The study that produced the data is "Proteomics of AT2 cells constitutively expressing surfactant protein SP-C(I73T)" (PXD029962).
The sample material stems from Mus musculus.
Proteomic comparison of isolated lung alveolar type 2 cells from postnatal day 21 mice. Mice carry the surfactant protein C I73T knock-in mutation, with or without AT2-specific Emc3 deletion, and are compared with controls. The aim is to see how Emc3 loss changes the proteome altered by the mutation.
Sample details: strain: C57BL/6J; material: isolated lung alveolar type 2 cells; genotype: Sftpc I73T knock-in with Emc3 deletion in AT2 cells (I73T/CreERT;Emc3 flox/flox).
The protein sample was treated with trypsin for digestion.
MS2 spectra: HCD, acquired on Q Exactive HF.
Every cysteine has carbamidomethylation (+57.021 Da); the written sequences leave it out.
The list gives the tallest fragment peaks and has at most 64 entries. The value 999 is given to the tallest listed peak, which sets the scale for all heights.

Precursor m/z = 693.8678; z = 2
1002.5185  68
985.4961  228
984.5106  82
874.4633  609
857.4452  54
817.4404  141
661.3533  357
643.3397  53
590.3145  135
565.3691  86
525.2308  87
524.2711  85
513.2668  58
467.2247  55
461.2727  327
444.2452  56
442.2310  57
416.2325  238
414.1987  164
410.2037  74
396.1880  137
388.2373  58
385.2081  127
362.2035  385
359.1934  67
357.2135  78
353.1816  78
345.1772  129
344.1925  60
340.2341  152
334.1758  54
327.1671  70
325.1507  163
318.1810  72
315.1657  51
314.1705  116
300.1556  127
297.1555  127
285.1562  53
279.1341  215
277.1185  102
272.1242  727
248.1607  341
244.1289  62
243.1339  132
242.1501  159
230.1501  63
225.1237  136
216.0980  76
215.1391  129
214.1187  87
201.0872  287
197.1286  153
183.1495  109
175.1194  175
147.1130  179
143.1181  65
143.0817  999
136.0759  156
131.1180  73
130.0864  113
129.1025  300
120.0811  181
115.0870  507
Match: AAELQGGVAEVNTK
Match confidence: 99%
Modifications: none
Chemical formula: C58H99N17O22
Calculated mass: 1385.7151 Da
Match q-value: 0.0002
Protein: Testis specific 10 (Tsga10, A0A668KLF4)
Residues: 15-28
Measured neutral mass: 1385.721 Da
Residues the ladder does not order: G7-V8
Peak assignments:
- 147.1130: y1
- 248.1607: y2
- 362.2035: y3
- 461.2727: y4
- 590.3145: y5
- 661.3533: y6
- 817.4404: y8
- 874.4633: y9
- 1002.5185: y10
- 143.0817: b2
- 272.1242: b3
- 385.2081: b4
- 513.2668: b5
- 129.1025: y1-H2O
- 130.0864: y1-NH3
- 230.1501: y2-H2O
- 344.1925: y3-H2O
- 345.1772: y3-NH3
- 444.2452: y4-NH3
- 643.3397: y6-H2O
- 984.5106: y10-H2O
- 985.4961: y10-NH3
- 115.0870: a2
- 244.1289: a3
- 357.2135: a4
- 201.0872: AE internal
- 214.1187: VN internal
- 215.1391: EL-CO internal
- 216.0980: NT internal
- 225.1237: EL-H2O internal
- 242.1501: LQ internal
- 243.1339: EL internal
- 285.1562: GGVA internal
- 297.1555: VNT-H2O internal
- 300.1556: VAE internal
- 314.1705: AEL internal
- 315.1657: VNT internal
- 414.1987: AEVN internal
- 442.2310: AELQ internal